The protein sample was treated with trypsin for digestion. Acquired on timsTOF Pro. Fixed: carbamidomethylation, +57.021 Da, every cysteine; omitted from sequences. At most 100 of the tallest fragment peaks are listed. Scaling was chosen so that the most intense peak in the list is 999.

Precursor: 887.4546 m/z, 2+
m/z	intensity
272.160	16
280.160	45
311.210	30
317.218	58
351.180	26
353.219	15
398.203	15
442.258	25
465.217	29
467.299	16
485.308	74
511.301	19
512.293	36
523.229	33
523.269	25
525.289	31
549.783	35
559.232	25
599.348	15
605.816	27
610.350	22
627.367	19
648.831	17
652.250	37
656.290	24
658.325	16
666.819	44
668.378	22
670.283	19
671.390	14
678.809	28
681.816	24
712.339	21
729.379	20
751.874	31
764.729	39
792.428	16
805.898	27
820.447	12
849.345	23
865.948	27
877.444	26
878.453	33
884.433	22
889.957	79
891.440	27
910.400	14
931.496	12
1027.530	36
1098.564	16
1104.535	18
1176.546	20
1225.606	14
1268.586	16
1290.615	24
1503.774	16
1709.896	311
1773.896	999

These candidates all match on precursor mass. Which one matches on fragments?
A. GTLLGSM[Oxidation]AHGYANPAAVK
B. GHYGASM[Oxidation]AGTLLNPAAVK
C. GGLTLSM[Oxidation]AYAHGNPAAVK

A = GTLLGSM[Oxidation]AHGYANPAAVK. How many b and y ions match? 11 for A, 3 for B and 8 for C.

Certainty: 99%
Assignments: 1773.896 [precursor], 485.308 [y5], 317.218 [y3], 666.819 [y13²⁺], 1027.530 [y10], 549.783 [y11²⁺], 878.453 [precursor-H2O²⁺], 751.874 [y15²⁺], 805.898 [b17-NH3²⁺], 442.258 [b5], 884.433 [b9], 1098.564 [y11], 272.160 [b3], 658.325 [b7-H2O], 599.348 [y6]